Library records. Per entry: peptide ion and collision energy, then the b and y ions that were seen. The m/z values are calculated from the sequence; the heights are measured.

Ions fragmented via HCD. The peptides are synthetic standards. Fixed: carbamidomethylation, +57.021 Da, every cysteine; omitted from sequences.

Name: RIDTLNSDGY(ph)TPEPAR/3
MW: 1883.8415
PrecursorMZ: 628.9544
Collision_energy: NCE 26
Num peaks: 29
175.119 30 y1
270.192 20 b2
285.156 340 y5 2+
300.179 30 b5 2+
335.680 200 y6 2+
343.209 380 y3
357.201 30 b6 2+
385.219 70 b3
400.717 60 b7 2+
472.251 70 y4
485.705 90 y8 2+
486.267 180 b4
543.219 40 y9 2+
569.304 999 y5
586.735 60 y10 2+
599.351 420 b5
608.256 70 b10 2+
658.780 80 b11 2+
670.352 370 y6
713.394 390 b6
800.426 130 b7
913.382 120 y7
915.453 230 b8
970.403 280 y8
972.474 170 b9
1085.430 100 y9
1172.462 60 y10
1215.504 130 b10
1316.552 70 b11

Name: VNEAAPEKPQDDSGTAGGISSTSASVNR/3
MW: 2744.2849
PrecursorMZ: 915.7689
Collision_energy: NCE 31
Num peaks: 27
175.119 90 y1
214.119 210 b2
289.162 70 y2
343.161 240 b3
388.230 20 y3
414.198 140 b4
475.262 120 y4
485.235 130 b5
546.299 100 y5
633.331 220 y6
734.379 220 y7
821.411 390 y8
908.443 999 y9
953.940 90 y20 2+
1017.988 60 y21 2+
1021.527 130 y10
1078.549 220 y11
1131.036 260 y23 2+
1135.570 519 y12
1166.554 90 y24 2+
1179.564 20 b11
1206.607 160 y13
1307.655 20 y14
1364.676 30 y15
1451.708 30 y16
1566.735 20 y17
1906.874 20 y20

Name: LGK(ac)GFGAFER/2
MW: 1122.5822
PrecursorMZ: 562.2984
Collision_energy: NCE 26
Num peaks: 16
171.113 40 b2
175.119 50 y1
304.162 40 y2
341.218 420 b3
398.240 70 b4
451.230 90 y3
477.246 549 y8 2+
505.756 170 y9 2+
522.267 60 y4
545.308 60 b5
579.289 400 y5
673.367 10 b7
726.357 230 y6
783.378 999 y7
953.484 90 y8
1010.505 200 y9

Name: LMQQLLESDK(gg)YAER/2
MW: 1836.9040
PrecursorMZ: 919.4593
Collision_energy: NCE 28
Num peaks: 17
175.119 270 y1
245.132 110 b2
304.162 80 y2
373.190 200 b3
375.199 180 y3
501.249 190 b4
538.262 160 y4
614.333 250 b5
727.417 80 b6
780.400 250 y5
862.917 120 y13 2+
895.427 190 y6
982.459 589 y7
1111.501 949 y8
1224.585 999 y9
1337.670 430 y10
1465.728 270 y11

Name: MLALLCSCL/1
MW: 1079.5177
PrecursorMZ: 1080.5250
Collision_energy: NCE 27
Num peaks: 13
245.132 70 b2
292.133 270 y2
316.169 490 b3
379.165 250 y3
429.253 899 b4
539.195 999 y4
542.337 529 b5
652.279 689 y5
702.368 470 b6
765.363 330 y6
789.400 240 b7
836.400 320 y7
949.430 260 b8

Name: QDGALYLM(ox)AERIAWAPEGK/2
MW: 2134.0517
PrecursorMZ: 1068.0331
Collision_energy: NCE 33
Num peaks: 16
147.113 40 y1
204.134 400 y2
244.093 140 b2
301.114 50 b3
333.177 40 y3
372.151 150 b4
430.230 999 y4
485.235 40 b5
501.267 340 y5
687.346 90 y6
758.383 40 y7
946.490 40 y17 2+
1156.611 40 y10
1227.648 40 y11
1487.767 40 y13
1705.837 30 b15

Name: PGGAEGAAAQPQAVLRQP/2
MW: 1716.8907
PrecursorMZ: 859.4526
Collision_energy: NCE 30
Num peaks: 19
155.081 60 b2
212.103 110 b3
283.140 170 b4
400.230 110 y3
412.183 260 b5
513.314 120 y4
540.241 180 b7
611.278 190 b8
612.383 100 y5
682.315 150 b9
801.921 290 b17 2+
810.374 400 b10
810.926 60 y17 2+
908.531 999 y8
1036.590 250 y9
1107.627 310 y10
1178.664 260 y11
1249.701 120 y12
1306.723 190 y13

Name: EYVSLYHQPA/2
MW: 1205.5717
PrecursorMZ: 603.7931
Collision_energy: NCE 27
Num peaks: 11
187.108 460 y2
293.113 779 b2
315.166 140 y3
392.182 100 b3
408.206 90 y7 2+
452.225 220 y4
615.289 420 y5
728.373 519 y6
815.405 999 y7
892.420 120 b7
914.473 519 y8

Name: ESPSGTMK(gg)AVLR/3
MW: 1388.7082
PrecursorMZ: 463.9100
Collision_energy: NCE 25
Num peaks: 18
175.119 100 y1
194.139 20 y3 2+
217.082 90 b2
229.658 10 y4 2+
288.203 220 y2
350.727 300 y5 2+
387.271 310 y3
416.247 150 y6 2+
458.309 739 y4
466.771 50 y7 2+
495.282 120 y8 2+
538.798 190 y9 2+
587.324 999 y10 2+
630.840 50 y11 2+
700.446 90 y5
831.487 30 y6
989.556 40 y8
1076.588 40 y9

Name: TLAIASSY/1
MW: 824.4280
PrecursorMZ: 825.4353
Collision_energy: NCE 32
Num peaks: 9
182.081 60 y1
215.139 470 b2
269.113 110 y2
286.176 999 b3
356.145 50 y3
399.260 130 b4
427.182 20 y4
470.297 40 b5
540.266 20 y5

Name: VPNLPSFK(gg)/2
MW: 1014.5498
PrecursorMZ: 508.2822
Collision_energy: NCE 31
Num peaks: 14
197.128 210 b2
261.156 899 y1
311.171 280 b3
408.224 380 y2
424.255 400 b4
458.748 370 y7 2+
495.256 140 y3
521.308 40 b5
592.309 999 y4
608.340 60 b6
705.393 340 y5
755.409 170 b7
819.436 100 y6
916.489 220 y7

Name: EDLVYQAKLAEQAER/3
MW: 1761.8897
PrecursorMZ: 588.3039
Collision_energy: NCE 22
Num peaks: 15
245.077 50 b2
358.161 60 b3
375.199 30 y3
408.714 10 y7 2+
457.229 30 b4
472.762 30 y8 2+
503.257 50 y4
508.280 110 y9 2+
572.309 190 y10 2+
632.300 60 y5
653.841 999 y11 2+
703.375 260 y12 2+
759.917 130 y13 2+
816.421 30 y7
817.431 30 y14 2+